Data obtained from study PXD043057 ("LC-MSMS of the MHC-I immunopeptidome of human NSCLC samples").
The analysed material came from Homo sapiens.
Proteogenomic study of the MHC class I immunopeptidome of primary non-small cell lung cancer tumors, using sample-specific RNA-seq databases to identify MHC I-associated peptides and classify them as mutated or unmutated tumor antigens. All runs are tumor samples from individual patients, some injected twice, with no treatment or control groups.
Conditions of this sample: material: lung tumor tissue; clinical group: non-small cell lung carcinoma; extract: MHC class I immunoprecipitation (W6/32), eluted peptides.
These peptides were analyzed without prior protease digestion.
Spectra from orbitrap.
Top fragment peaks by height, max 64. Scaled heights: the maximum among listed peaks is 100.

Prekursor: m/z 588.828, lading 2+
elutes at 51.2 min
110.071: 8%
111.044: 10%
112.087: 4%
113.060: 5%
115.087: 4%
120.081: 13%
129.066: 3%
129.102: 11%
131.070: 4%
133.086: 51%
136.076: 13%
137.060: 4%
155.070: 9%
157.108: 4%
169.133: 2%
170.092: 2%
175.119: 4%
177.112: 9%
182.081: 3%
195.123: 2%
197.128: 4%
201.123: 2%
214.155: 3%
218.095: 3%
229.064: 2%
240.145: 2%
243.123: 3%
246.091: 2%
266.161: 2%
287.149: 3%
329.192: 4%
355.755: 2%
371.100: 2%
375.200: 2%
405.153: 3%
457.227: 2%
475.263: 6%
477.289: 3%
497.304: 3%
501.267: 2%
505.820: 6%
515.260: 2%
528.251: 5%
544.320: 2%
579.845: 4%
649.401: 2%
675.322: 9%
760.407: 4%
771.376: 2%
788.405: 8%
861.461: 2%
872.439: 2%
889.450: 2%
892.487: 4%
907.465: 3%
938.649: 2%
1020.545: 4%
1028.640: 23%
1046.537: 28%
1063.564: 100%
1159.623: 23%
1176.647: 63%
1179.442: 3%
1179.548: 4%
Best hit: RQNEFLTRL - fairly high, 90%
PTMs: none | Chemical formula: C51H85N17O15 | Share of listed intensity explained: 23% | Backbone bonds with an ion: 6 of 8 | Protein: 3',5'-cyclic-AMP phosphodiesterase 7B (PDE7B, Q9NP56) | Position in protein: 286-294 | Precursor neutral mass: 1175.641 Da | Stretches of unproven order: N3-E4, R8-L9
Labelled peaks:
  112.087 imm. R-NH3
  120.081 imm. F
  528.251 b(4)
  649.401 y(5)
  675.322 b(5)
  760.407 a(6)
  771.376 b(6)-NH3
  788.405 b(6)
  861.461 a(7)
  889.450 b(7)
  892.487 y(7)
  1020.545 y(8)
  1176.647 precursor